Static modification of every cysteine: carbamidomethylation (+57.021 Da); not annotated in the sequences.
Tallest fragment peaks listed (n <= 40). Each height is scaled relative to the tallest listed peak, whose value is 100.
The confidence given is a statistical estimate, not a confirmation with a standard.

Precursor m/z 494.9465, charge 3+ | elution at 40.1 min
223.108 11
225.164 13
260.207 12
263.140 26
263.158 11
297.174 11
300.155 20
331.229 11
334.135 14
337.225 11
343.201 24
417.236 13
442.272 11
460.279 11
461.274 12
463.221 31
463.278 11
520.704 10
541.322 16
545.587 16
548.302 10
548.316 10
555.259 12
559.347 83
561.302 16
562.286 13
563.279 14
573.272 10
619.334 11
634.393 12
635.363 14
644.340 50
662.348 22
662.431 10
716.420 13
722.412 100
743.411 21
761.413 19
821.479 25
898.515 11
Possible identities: {"VKDFATVYVEAIK": "99%"}
PTMs: none | Formula: C70H111N15O20 | Calculated monoisotopic mass: 1481.8130 Da | Matched intensity: 62% | Bonds covered: 7 of 12 | Precursor neutral mass: 1481.818 Da | Stretches of unproven order: V1-D3, F4-A5, A11-K13
Peak annotations:
263.140 VY internal
300.155 VEA internal
331.229 y(3)
343.201 b(3)
442.272 y(4)-H2O
460.279 y(4)
463.221 YVEA internal
559.347 y(5)
561.302 b(5)
619.334 y(11)-H2O++
644.340 b(6)-H2O
662.348 b(6)
722.412 y(6)
743.411 b(7)-H2O
761.413 b(7)
821.479 y(7)

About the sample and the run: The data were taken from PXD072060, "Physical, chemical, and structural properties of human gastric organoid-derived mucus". Organisms in this study: Homo sapiens and Sus scrofa domesticus. The study tests whether human gastric organoids grown as monolayers at the air-liquid interface produce mucus (bioengineered gastric mucus) resembling native gastric mucus. Proteomics compares bioengineered mucus with native gastric mucus samples and a porcine gastric mucus/mucin sample. Digested with trypsin. Acquisition instrument: Bruker Daltonics timsTOF series.